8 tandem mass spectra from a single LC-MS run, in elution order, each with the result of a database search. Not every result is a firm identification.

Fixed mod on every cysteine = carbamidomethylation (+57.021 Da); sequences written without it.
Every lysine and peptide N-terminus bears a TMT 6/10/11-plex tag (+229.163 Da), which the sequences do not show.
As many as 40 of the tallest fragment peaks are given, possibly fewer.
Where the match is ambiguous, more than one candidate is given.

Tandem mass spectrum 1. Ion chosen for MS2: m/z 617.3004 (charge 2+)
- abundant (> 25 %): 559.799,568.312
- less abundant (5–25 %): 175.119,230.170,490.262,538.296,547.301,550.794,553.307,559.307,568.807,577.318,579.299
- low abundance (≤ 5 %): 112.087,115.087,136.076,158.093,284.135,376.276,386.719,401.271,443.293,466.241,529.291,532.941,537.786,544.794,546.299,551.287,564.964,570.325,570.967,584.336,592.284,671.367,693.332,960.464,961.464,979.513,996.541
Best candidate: GRTGS(+79.97)FGSR, 0.70; else GRTGSFGS(+79.97)R, 0.25
The peaks do not settle the modification site.
Fragment annotation (first sequence): Imm-R-NH3 (112.087); y1-NH3 (158.093); y1 (175.119); whole tag (230.170); b2 (443.293); y4 (466.241); p-H3PO4²⁺ (568.312); b4-NH3 (584.336); y6-H3PO4 (592.284); y7-H3PO4 (693.332)

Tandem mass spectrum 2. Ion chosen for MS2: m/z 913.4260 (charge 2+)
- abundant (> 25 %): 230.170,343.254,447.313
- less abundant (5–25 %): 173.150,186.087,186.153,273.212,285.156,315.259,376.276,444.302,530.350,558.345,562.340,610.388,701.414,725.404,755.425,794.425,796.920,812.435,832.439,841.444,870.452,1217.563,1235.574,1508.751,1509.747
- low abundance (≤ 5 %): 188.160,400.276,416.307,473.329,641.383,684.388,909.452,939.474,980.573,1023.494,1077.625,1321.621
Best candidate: LTNM(+15.99)NDS(+79.97)YDAK, 0.99
Fragment annotation: whole tag (230.170); a1 (315.259); b1 (343.254); y1 (376.276); a2 (416.307); b2 (444.302); y2 (447.313); a3 (530.350); b3 (558.345); y3 (562.340); b4-CH4SO (641.383); y4 (725.404); b5-CH4SO (755.425); y5-H3PO4 (794.425); b6-CH4SO (870.452); y6-H3PO4 (909.452); y7-H3PO4 (1023.494)

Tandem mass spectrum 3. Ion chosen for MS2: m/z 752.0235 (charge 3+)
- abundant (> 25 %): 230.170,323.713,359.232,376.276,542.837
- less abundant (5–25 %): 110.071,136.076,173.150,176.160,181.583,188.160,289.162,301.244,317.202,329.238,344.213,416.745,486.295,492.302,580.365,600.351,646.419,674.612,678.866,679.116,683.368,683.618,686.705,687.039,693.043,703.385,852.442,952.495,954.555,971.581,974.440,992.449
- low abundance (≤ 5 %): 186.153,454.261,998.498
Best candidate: VYS(+79.97)S(+79.97)NDDIPLDNRK, 0.95
Fragment annotation: Imm-Y (136.076); whole tag (230.170); a1 (301.244); y3²⁺ (323.713); b1 (329.238); y1 (376.276); y6²⁺ (486.295); b2 (492.302); y7²⁺ (542.837); y8²⁺ (600.351); y3 (646.419); y6-NH3 (954.555); y6 (971.581)

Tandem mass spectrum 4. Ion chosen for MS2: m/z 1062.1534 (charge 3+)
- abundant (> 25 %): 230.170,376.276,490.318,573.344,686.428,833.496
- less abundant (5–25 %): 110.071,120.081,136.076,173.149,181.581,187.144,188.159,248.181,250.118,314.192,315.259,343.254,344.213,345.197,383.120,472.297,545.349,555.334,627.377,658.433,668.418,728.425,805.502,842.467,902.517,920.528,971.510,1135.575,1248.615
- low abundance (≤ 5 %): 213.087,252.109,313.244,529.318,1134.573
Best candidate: IETIFSM(+15.99)S(+79.97)DDEETINYENTHNK, 0.70; else IETIFSM(+15.99)SDDEET(+79.97)INYENTHNK, 0.25
The peaks do not settle the modification site.
Fragment annotation (first sequence): Imm-H (110.071); Imm-F (120.081); Imm-Y (136.076); whole tag (230.170); internal HN (252.109); y3²⁺ (314.192); a1 (315.259); b1 (343.254); y1 (376.276); b2 (472.297); y2 (490.318); a3 (545.349); b3-H2O (555.334); b3 (573.344); y3 (627.377); a4 (658.433); b4-H2O (668.418); b4 (686.428); y4 (728.425); a5 (805.502); b5 (833.496); y5 (842.467); b6-H2O (902.517); b6 (920.528); y6 (971.510); y7 (1134.573); y7 isotope (1135.575); y8 (1248.615)

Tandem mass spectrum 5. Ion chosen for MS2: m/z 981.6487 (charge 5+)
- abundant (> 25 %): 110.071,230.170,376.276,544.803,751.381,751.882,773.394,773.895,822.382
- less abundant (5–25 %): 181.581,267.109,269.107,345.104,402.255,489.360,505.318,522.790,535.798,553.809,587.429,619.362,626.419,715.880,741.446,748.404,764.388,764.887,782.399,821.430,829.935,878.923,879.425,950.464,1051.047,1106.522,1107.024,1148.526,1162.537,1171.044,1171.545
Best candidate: KSETS(+79.97)DINDDLINVDMHEFSNNEKDES(+79.97)SDENEK, 0.45; else KSET(+79.97)SDINDDLINVDMHEFSNNEKDES(+79.97)SDENEK, 0.20; else KSETS(+79.97)DINDDLINVDMHEFS(+79.97)NNEKDESSDENEK, 0.05; else KS(+79.97)ETSDINDDLINVDMHEFSNNEKDES(+79.97)SDENEK, 0.05
The peaks do not settle the modification site.
Fragment annotation (first sequence): Imm-H (110.071); whole tag (230.170); internal HE (267.109); internal MH (269.107); internal NDD (345.104); y1 (376.276); b3²⁺ (402.255); y2 (505.318); b6-H3PO4²⁺ (544.803); b1 (587.429); y3 (619.362); b9-H3PO4²⁺ (715.880); y4 (748.404); b10-H3PO4²⁺ (773.394); b10-H3PO4²⁺ isotope (773.895); b10²⁺ (822.382); b11-H3PO4²⁺ (829.935); b11²⁺ (878.923); b11²⁺ isotope (879.425); y6 (950.464); y15-H3PO4²⁺ (1106.522); y15-H3PO4²⁺ isotope (1107.024); y8-H3PO4 (1148.526); y16-H3PO4²⁺ (1171.044); y16-H3PO4²⁺ isotope (1171.545)

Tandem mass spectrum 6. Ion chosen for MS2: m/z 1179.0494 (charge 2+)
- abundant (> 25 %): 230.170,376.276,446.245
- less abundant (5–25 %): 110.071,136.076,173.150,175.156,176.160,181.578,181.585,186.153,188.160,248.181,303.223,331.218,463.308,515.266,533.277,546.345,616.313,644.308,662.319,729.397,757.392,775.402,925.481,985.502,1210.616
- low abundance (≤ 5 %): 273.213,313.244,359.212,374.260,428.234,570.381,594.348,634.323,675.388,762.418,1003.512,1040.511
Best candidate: TDSEILDGLDYS(+79.97)EM(+15.99)SK, 0.50; else TDSEILDGLDY(+79.97)SEM(+15.99)SK, 0.50
The peaks do not settle the modification site.
Fragment annotation (first sequence): Imm-Y (136.076); whole tag (230.170); a1 (303.223); b1 (331.218); y1 (376.276); b2-H2O (428.234); b2 (446.245); y2 (463.308); b3-H2O (515.266); b3 (533.277); y3-CH4SO (546.345); a4 (634.323); b4-H2O (644.308); b4 (662.319); y4-CH4SO (675.388); b5-H2O (757.392); b5 (775.402); b7-H2O (985.502); b7 (1003.512)

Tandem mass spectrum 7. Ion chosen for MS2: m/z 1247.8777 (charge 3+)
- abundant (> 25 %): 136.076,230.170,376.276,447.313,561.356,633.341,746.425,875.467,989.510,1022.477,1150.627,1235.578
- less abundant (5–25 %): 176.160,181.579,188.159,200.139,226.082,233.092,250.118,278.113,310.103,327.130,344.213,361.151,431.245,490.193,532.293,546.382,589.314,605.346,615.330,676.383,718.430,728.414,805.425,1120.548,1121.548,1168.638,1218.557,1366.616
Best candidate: NSTTIENMDMYS(+79.97)QEYNIYNVGCEDNAK, 0.50; else NSTTIENMDMY(+79.97)SQEYNIYNVGCEDNAK, 0.25; else NSTTIENMDMYSQEY(+79.97)NIYNVGCEDNAK, 0.15; else NSTTIENMDMYSQEYNIY(+79.97)NVGCEDNAK, 0.05
The peaks do not settle the modification site.
Fragment annotation (first sequence): Imm-Y (136.076); whole tag (230.170); internal YN-CO (250.118); internal YN (278.113); b1 (344.213); y1 (376.276); b2 (431.245); y2 (447.313); b3 (532.293); y3 (561.356); a4 (605.346); b4-H2O (615.330); b4 (633.341); y4 (676.383); a5 (718.430); b5-H2O (728.414); b5 (746.425); y5 (805.425); b6 (875.467); b7 (989.510); y7 (1022.477); b8 (1120.548); y8 (1121.548); b9-NH3 (1218.557); b9 (1235.578); b10 (1366.616)

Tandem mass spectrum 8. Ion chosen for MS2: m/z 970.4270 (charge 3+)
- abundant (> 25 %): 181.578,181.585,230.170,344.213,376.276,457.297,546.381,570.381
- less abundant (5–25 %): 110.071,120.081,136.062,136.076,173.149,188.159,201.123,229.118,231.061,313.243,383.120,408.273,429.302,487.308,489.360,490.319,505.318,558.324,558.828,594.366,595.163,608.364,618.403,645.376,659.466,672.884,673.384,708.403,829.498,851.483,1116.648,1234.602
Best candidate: NILPS(+79.97)DS(+79.97)SEDLDDDDDDLGLK, 0.40; else NILPS(+79.97)DSS(+79.97)EDLDDDDDDLGLK, 0.35; else NILPSDS(+79.97)S(+79.97)EDLDDDDDDLGLK, 0.10
The peaks do not settle the modification site.
Fragment annotation (first sequence): internal DL-CO (201.123); internal DL (229.118); whole tag (230.170); internal DD (231.061); b1 (344.213); y1 (376.276); a2 (429.302); b2 (457.297); y2 (489.360); y3 (546.381); b3 (570.381); y4 (659.466); b6-H3PO4 (851.483); y9 (1234.602)

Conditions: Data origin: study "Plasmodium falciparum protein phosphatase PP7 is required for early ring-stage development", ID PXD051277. Sampled organism(s): Plasmodium falciparum 3D7. Experimental condition: strain: 3D7 DiCre PP7-HA:loxP; material: schizonts (saponin-lysed parasite pellet); medium: RPMI 1640 with Albumax II in human erythrocytes; extract: SMOAC phosphopeptide enrichment, basic reversed-phase fractionation; tmt channels: vehicle (DMSO) vs rapamycin-induced PP7 disruption, 5 each; fraction: fraction 4. Proteins were subjected to digestion with trypsin. Spectra were recorded on Orbitrap Eclipse using HCD fragmentation.